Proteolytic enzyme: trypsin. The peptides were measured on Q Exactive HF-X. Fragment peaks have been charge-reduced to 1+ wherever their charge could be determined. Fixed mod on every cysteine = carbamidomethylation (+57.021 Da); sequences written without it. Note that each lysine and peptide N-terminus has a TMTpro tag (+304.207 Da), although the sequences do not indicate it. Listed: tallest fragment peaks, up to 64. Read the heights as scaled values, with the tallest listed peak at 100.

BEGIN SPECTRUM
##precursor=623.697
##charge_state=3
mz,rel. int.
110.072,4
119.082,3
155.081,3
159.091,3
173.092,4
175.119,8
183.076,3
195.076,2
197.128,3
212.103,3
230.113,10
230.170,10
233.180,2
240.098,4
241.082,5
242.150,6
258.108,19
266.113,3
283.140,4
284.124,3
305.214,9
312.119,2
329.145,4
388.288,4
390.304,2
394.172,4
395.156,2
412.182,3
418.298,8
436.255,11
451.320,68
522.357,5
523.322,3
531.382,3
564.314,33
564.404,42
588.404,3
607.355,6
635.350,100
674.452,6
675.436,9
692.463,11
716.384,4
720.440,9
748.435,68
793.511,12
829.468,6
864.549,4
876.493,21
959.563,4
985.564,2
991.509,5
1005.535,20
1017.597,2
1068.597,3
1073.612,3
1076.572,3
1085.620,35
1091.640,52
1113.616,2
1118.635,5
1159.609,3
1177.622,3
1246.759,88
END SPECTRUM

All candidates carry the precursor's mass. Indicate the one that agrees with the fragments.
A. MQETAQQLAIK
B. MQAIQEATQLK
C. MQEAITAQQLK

Best fit: B

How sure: high, 99%
Annotation: 155.08 is AT-H2O internal | 173.09 is AT internal | 212.10 is TQ-H2O internal | 230.11 is TQ internal | 240.10 is QE-H2O internal | 242.15 is IQ internal | 258.11 is QE internal | 305.21 is intact tag | 329.15 is QEA internal | 436.26 is b1 | 451.32 is y1 | 564.31 is b2 | 564.40 is y2 | 607.36 is a3 | 635.35 is b3 | 674.45 is y3-H2O | 675.44 is y3-NH3 | 692.46 is y3 | 720.44 is a4 | 748.44 is b4 | 793.51 is y4 | 864.55 is y5 | 876.49 is b5 | 1005.54 is b6 | 1076.57 is b7 | 1159.61 is b8-H2O | 1177.62 is b8